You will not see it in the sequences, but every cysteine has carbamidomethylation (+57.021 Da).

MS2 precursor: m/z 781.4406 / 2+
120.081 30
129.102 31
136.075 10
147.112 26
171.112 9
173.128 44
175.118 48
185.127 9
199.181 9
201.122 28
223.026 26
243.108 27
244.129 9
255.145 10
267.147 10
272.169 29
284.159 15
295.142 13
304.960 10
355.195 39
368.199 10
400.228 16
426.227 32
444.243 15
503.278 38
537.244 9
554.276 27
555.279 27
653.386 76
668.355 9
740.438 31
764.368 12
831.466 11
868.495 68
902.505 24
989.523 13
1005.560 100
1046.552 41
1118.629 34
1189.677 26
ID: SLTAAIHQQLVQPR
Chance of being right: 0.99
Chemical formula: C68H116N22O20
Intensity explained: 60%
Bond coverage: 9 of 13
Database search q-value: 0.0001
Organism: Mus musculus
Neutral mass: 1560.867 Da
Peak labels: y8 at 1005.56, y7 at 868.50, y1 at 175.12, a2 at 173.13, b10-17 at 1046.55, b4-18 at 355.20, y8(2+) at 503.28, y9 at 1118.63, b5-18 at 426.23, y6 at 740.44, y2 at 272.17, b2 at 201.12, y10 at 1189.68, y3 at 400.23, b3-18 at 284.16, b5 at 444.24, y2-17 at 255.15, int(TAA) at 244.13, int(AI) at 185.13

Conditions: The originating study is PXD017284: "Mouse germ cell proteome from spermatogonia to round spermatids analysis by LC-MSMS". The sample was taken from Mus musculus. The sample: material: male germ cells; fraction: fraction 5. The enzyme used for digestion was trypsin. Instrument = Q Exactive HF; fragmentation = HCD.